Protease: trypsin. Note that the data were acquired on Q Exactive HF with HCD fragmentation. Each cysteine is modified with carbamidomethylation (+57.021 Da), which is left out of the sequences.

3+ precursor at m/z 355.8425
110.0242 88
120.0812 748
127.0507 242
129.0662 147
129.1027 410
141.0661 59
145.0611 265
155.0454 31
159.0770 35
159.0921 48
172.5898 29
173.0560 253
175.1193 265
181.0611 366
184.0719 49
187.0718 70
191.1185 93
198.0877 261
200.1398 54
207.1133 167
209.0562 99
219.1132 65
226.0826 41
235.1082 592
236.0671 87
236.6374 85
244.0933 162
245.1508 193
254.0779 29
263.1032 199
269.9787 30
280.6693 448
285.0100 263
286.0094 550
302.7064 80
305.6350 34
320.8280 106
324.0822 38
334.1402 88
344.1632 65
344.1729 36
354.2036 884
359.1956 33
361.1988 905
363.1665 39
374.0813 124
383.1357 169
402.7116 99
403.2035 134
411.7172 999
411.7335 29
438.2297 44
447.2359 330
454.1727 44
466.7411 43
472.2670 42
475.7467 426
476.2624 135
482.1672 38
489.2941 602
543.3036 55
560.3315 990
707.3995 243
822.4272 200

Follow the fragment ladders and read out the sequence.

A precursor at m/z 355.8425 with charge 3+ means a neutral mass of 1064.506 Da.

The y series goes from the C-terminus, and its starting value is water plus a proton (19.018):
y1 175.1193: +156.1015 = R
y2 361.1988: +186.0795 = W
y3 489.2941: +128.0953 = K
y4 560.3315: +71.0374 = A
y5 707.3995: +147.0680 = F
y6 822.4272: +115.0277 = D
MH+ minus the last y ion: 243.09 = possibly D + Q, or E + N, or G + W (order not shown)

Starting from a proton (1.007), the b series reads from the N-terminus:
b2 173.0560: +172.0487 = possibly D + G (order not shown)
b3 244.0933: +71.0373 = A

These singly charged ions give only part of the sequence: {172.0487}ADFAKWR.

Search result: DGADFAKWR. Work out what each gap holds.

DG accounts for the 172.0487 gap (calc. 172.048).
Total: 1064.504 Da calculated, 1064.506 Da from the precursor.

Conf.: 0.99
What each peak is: 120.08 Imm-F; 129.07 int GA; 145.06 a2; 155.05 b2-H2O; 159.08 int AD-CO; 159.09 Imm-W; 172.59 y2-NH3++; 173.06 b2; 175.12 y1; 187.07 int AD; 191.12 int FA-CO; 200.14 int AK; 219.11 int FA; 226.08 b3-H2O; 235.11 int DF-CO; 236.64 y3-NH3++; 244.09 b3; 245.15 y3++; 263.10 int DF; 280.67 y4++; 334.14 int ADF; 344.16 b7-H2O++; 344.17 y2-NH3; 354.20 y5++; 361.20 y2; 402.71 y6-H2O++; 403.20 y6-NH3++; 411.72 y6++; 438.23 y7-H2O++; 447.24 y7++; 466.74 y8-H2O++; 472.27 y3-NH3; 475.75 y8++; 489.29 y3; 543.30 y4-NH3; 560.33 y4; 707.40 y5; 822.43 y6